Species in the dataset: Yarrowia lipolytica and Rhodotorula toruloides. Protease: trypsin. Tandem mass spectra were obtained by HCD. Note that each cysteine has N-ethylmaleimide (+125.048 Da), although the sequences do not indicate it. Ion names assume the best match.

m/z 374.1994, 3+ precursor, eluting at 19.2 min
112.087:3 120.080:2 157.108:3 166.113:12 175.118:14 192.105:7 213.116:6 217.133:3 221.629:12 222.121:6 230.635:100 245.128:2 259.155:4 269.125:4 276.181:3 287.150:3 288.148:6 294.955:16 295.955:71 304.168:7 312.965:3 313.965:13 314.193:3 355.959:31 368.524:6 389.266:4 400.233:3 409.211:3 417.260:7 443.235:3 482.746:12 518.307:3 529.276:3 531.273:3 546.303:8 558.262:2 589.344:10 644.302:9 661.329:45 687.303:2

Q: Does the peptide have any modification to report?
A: None.

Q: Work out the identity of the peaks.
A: {"Imm-R-NH3": 112.087, "Imm-F": 120.080, "y1-H2O": 157.108, "y2++": 166.113, "y1": 175.118, "y3-H2O++": 221.629, "y3-NH3++": 222.121, "y3++": 230.635, "a2": 276.181, "b2-NH3": 287.150, "y4++": 288.148, "y2-NH3": 314.193, "parent-NH3+++": 368.524, "a3": 389.266, "b3-NH3": 400.233, "y6++": 409.211, "b3": 417.260, "y3-NH3": 443.235, "y7++": 482.746, "a4": 518.307, "b4-NH3": 529.276, "b4": 546.303, "y4-NH3": 558.262, "b5-NH3": 644.302, "b5": 661.329, "y5-NH3": 687.303}

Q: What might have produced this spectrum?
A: RFLEDERR, very high